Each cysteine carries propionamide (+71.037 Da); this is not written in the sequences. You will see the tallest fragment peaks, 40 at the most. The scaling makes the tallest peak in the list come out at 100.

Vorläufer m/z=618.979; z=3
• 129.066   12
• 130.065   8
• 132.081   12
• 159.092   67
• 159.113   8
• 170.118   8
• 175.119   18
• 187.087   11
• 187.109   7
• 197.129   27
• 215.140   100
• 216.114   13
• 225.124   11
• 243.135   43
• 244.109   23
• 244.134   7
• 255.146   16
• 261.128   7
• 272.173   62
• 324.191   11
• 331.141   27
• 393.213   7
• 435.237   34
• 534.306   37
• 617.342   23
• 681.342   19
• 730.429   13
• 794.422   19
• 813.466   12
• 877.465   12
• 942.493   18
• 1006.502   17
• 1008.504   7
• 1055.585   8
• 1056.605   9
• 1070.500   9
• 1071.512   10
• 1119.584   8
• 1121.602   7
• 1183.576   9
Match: EIVSGWLEM(ox)LM(ox)VYPR (confidence 99%)
Modified residues: oxidation on M9 and oxidation on M11
Bond coverage: 9 of 14
From protein: Myosin phosphatase Rho-interacting protein (MPRIP, Q6WCQ1)
Residues: 136-150
Neutral mass: 1853.915 Da
Order taken from the database: E1-I2, V3-W6, E8-M9
Assigned peaks: 215.140 a(2), 159.092 immonium W, 272.173 y(2), 243.135 b(2), 534.306 y(4), 435.237 y(3), 331.141 int(SGW), 244.109 int(GW), 617.342 y(5)-64, 681.342 y(5), 794.422 y(6), 175.119 y(1), 1006.502 y(8)-64, 255.146 y(2)-17, 216.114 int(GW-28), 730.429 y(6)-64, 877.465 y(7)-64, 324.191 b(3)-18, 225.124 b(2)-18, 1071.512 y(8) 13C, 1183.576 y(9), 1070.500 y(8), 1119.584 y(9)-64, 159.113 int(VS-28), 261.128 int(M(ox)L), 187.109 int(VS)

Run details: The analysed material came from Homo sapiens. The sample: material: primary hepatic stellate cells; treatment: vehicle (PBS); time: 1 h; extract: anti-His tag co-immunoprecipitation. The peptides come from proteins digested with trypsin. Mass spectrometer: Orbitrap Fusion. Fragmentation method: HCD.